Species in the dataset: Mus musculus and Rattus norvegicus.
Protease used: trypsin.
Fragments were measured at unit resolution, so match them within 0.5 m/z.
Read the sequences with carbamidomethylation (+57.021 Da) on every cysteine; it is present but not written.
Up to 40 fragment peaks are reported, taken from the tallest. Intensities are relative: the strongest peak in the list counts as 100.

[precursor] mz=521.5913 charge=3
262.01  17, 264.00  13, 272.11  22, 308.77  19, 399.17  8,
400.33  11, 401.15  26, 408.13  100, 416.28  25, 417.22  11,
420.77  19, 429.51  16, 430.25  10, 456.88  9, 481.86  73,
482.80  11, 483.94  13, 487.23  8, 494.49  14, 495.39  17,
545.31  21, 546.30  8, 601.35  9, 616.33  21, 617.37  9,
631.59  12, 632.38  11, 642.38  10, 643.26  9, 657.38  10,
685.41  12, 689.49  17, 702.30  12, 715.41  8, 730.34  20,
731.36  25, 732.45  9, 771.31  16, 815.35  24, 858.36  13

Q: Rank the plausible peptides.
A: GGADKQQM[Oxidation]DAELRK, 99%

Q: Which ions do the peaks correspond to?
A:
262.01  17 n/a, 264.00  13 n/a, 272.11  22 n/a, 308.77  19 y5^2, 399.17  8 n/a,
400.33  11 n/a, 401.15  26 a5, 408.13  100 b8-18^2 or b8-17^2, 416.28  25 y3, 417.22  11 n/a,
420.77  19 n/a, 429.51  16 n/a, 430.25  10 n/a, 456.88  9 n/a, 481.86  73 n/a,
482.80  11 n/a, 483.94  13 n/a, 487.23  8 n/a, 494.49  14 n/a, 495.39  17 n/a,
545.31  21 y4, 546.30  8 y4 M+1, 601.35  9 n/a, 616.33  21 y5, 617.37  9 y5 M+1,
631.59  12 n/a, 632.38  11 n/a, 642.38  10 n/a, 643.26  9 n/a, 657.38  10 n/a,
685.41  12 n/a, 689.49  17 y11^2, 702.30  12 n/a, 715.41  8 n/a, 730.34  20 n/a,
731.36  25 y6, 732.45  9 y6 M+1, 771.31  16 n/a, 815.35  24 n/a, 858.36  13 n/a

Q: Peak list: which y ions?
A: y3, y4, y5, y6 and y11.

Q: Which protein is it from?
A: Voltage-dependent P/Q-type calcium channel subunit alpha-1A (Cacna1a, P97445, Mus musculus), residues 1863 to 1876; it is shared, with other genes numbering 2.

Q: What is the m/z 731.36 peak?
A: Assignment for m/z 731.36: y6, i.e. the last 6 residues (DAELRK), charge 1+.